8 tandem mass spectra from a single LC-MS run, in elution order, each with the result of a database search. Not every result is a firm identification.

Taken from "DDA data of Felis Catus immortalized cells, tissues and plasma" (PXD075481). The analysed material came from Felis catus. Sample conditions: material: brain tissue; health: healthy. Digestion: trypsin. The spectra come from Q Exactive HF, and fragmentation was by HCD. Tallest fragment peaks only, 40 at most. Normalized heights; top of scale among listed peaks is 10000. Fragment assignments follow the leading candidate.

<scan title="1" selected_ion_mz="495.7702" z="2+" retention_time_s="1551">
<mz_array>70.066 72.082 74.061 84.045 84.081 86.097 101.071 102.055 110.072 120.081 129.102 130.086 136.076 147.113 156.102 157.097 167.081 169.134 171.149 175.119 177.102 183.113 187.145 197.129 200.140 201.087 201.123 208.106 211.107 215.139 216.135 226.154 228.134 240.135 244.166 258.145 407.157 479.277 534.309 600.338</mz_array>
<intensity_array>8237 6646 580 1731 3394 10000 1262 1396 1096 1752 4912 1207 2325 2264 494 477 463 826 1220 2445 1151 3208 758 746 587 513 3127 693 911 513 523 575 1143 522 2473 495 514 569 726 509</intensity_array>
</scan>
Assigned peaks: 147.113 = y1, 244.166 = y2, 600.338 = y6, 228.134 = b2, 129.102 = y1-H2O, 130.086 = y1-NH3, 226.154 = y2-H2O, 211.107 = b2-NH3, 200.140 = a2, 407.157 = internal-YGGE, 70.066 = immonium P, 84.045 = immonium E-H2O, 84.081 = immonium K-NH3, 86.097 = immonium L/I, 102.055 = immonium E, 136.076 = immonium Y
Candidate sequences:
1) INYGGEIPK - likely, 75%
Neutral mass: 989.526 Da

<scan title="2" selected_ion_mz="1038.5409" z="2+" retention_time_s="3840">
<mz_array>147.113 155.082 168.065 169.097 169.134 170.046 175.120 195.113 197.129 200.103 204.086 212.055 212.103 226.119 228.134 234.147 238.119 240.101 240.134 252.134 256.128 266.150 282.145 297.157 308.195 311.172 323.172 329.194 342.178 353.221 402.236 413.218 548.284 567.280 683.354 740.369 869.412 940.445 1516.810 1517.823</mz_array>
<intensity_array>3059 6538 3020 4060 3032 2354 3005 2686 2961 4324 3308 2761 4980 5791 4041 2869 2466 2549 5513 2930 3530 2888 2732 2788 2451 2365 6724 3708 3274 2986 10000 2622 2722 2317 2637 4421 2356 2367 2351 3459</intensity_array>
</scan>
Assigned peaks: none
Candidate sequences: not identified
Neutral mass: 2075.067 Da

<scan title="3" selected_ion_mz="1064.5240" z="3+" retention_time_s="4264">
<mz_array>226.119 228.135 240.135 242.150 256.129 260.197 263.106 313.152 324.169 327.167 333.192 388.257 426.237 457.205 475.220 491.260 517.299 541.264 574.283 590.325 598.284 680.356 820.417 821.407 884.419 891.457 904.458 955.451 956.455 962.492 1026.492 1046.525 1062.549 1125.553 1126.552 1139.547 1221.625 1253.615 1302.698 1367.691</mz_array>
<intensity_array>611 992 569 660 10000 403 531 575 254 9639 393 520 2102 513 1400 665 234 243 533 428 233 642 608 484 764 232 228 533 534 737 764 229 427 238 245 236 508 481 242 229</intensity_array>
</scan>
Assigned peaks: none
Candidate sequences: none found
Neutral mass: 3190.550 Da

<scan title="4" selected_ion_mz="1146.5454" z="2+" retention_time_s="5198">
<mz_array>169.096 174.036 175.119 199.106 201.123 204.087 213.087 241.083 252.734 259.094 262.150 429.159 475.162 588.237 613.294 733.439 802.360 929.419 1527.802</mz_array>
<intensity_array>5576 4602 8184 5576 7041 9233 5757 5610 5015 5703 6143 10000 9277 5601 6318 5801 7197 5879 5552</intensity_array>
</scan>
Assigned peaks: none
Candidate sequences: none found
Neutral mass: 2291.076 Da

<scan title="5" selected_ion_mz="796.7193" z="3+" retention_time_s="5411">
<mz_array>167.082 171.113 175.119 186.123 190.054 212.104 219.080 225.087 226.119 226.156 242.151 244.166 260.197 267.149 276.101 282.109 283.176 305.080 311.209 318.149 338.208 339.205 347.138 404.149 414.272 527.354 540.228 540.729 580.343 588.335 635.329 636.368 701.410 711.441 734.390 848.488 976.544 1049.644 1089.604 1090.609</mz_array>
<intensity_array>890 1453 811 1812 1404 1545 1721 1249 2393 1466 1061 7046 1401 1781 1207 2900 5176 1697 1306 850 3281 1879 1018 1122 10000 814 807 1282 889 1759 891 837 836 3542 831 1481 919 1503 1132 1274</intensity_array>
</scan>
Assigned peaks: none
Candidate sequences: no reliable match
Neutral mass: 2387.136 Da

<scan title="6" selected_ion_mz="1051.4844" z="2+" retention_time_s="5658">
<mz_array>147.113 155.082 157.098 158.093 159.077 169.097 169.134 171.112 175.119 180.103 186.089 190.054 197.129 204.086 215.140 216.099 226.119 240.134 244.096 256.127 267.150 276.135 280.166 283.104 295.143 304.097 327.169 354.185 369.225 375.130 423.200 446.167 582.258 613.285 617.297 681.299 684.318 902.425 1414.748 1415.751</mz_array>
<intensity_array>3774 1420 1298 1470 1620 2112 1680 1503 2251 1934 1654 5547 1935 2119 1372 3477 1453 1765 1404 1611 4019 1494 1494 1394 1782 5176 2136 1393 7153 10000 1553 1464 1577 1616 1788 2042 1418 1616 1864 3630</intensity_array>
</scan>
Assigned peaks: 147.113 = y1, 613.285 = y5, 684.318 = y6, 190.054 = b1, 304.097 = b2, 375.130 = b3, 446.167 = b4
Candidate sequences:
1) [Acetyl]-M[Oxidation]NAAADADFNILLATDSYK - likely, 70%
Neutral mass: 2100.954 Da

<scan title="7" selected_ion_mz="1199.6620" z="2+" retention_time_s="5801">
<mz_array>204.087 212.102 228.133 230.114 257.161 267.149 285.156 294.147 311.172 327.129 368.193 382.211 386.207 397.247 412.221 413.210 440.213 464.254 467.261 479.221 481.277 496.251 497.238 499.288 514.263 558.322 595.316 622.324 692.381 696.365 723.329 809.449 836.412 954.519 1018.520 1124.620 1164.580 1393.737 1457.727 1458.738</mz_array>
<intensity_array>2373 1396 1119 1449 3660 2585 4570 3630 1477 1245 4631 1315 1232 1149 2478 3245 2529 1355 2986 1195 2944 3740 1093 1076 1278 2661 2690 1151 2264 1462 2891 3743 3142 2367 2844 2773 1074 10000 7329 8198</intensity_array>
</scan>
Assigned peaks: none
Candidate sequences: no reliable match
Neutral mass: 2397.309 Da

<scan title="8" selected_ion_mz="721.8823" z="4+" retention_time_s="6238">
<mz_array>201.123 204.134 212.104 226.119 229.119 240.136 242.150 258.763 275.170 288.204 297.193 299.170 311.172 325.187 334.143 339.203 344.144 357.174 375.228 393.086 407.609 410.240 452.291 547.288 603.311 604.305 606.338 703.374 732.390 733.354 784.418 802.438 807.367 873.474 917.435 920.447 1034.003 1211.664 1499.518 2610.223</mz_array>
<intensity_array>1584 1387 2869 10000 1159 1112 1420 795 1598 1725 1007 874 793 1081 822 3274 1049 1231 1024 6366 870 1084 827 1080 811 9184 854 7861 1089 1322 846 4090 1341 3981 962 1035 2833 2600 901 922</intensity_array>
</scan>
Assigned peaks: none
Candidate sequences: no confident match
Neutral mass: 2883.500 Da